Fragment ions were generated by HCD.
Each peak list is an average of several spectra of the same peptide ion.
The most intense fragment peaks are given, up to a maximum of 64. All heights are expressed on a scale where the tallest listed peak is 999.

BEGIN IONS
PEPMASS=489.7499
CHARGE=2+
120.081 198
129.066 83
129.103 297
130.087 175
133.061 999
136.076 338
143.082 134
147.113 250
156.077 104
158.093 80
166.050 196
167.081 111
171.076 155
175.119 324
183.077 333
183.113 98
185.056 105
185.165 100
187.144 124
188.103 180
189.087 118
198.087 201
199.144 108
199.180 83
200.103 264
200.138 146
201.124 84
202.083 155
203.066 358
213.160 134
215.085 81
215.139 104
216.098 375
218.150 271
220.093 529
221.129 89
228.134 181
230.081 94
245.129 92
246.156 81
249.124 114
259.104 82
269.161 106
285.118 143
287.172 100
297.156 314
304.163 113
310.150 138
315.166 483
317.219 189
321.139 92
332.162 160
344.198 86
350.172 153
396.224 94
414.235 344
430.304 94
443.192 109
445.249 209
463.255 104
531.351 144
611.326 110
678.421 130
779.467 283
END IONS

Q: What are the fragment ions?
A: {"133.061": "y1", "188.103": "a2", "198.087": "b2-H2O", "202.083": "y2-H2O", "203.066": "y2-NH3", "216.098": "b2", "220.093": "y2", "287.172": "a3", "297.156": "b3-H2O", "315.166": "b3", "321.139": "y3", "344.198": "int(VIM)", "396.224": "b4-H2O", "414.235": "b4", "445.249": "int(VIMT)"}

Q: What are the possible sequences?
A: NTVVIMTSN, probability 0.99

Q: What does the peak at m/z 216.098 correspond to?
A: m/z 216.098 = b2; the first 2 residues (NT), charge 1+.